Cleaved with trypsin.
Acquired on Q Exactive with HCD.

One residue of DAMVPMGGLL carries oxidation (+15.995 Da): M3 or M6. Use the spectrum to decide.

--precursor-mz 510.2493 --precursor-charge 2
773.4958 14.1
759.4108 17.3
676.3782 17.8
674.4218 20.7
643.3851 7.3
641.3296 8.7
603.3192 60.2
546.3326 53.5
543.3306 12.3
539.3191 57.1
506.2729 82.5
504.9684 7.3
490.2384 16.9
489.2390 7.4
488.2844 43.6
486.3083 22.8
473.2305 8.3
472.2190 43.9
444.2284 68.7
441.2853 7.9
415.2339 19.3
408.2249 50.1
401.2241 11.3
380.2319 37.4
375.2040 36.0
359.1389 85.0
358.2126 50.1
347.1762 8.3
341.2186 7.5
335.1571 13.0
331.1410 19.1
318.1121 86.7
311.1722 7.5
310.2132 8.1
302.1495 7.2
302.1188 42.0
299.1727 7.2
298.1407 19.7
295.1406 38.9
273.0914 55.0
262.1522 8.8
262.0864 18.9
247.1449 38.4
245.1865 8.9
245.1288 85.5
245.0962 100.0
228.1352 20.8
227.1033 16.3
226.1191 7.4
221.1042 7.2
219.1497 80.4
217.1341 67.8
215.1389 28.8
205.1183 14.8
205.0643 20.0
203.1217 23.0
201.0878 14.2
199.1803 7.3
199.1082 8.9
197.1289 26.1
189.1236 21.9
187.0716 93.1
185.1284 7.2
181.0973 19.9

b3 at 318.1121 and y6 at 603.3192 can be explained by M6 but not by M3. The site of modification is M6; the peptide is DAMVPM[+15.9949]GGLL.

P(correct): 0.99
Peak identities:
187.0716,b2
245.1865,y2
318.1121,b3
341.2186,y4-H2O
539.3191,y6-CH4SO
603.3192,y6